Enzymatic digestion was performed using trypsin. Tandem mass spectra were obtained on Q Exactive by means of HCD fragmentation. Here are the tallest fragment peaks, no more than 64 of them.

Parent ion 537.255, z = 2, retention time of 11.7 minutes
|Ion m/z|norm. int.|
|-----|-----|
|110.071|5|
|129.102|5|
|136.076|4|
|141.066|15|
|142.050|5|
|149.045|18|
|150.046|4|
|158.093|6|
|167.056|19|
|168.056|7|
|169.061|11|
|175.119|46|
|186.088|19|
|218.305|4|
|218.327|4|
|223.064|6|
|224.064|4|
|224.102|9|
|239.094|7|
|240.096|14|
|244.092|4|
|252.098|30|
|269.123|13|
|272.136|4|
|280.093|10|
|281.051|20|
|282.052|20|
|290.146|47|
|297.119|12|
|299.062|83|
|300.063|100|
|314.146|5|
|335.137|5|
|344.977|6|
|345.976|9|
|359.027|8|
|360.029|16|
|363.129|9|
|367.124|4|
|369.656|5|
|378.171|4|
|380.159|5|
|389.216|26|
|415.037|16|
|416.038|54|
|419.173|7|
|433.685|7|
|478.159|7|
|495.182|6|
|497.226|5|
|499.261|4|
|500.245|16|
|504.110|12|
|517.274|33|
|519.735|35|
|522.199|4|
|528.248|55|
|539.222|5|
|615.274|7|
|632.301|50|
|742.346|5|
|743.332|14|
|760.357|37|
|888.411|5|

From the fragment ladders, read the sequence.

The precursor at m/z 537.255 with charge 2+ has a neutral mass of 1072.495 Da.

y ladder, starting at 19.018 for water plus a proton, read from the C-terminus:
y1 175.119: +156.101 = R
y2 290.146: +115.027 = D
y3 389.216: +99.070 = V
y4 517.274: +128.058 = Q
y5 632.301: +115.027 = D
y6 760.357: +128.056 = Q
y7 888.411: +128.054 = Q
The whole peptide (MH+) lies 185.09 above the last y ion, matching Q with the terminal +57.02

Take a proton (1.007) as the start and read the b series from the N-terminus:
b1 186.088: +185.081 = Q with the terminal +57.02
b2 314.146: +128.058 = Q

Match: [+57.0215]-QQQDQVDR, calculated mass 1072.490 Da.

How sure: strong, 90%
Explained peaks: precursor-H2O++ = 528.248 | y_5 = 632.301 | y_2 = 290.146 | y_1 = 175.119 | y_6 = 760.357 | y_4 = 517.274 | y_3 = 389.216 | b_1 = 186.088 | y_4-NH3 = 500.245 | y_6-NH3 = 743.332 | b_2-NH3 = 297.119 | y_5-NH3 = 615.274 | a_1 = 158.093 | y_6-H2O = 742.346 | b_2 = 314.146 | y_7 = 888.411 | b_4-H2O = 539.222 | y_4-H2O = 499.261 | y_2-H2O = 272.136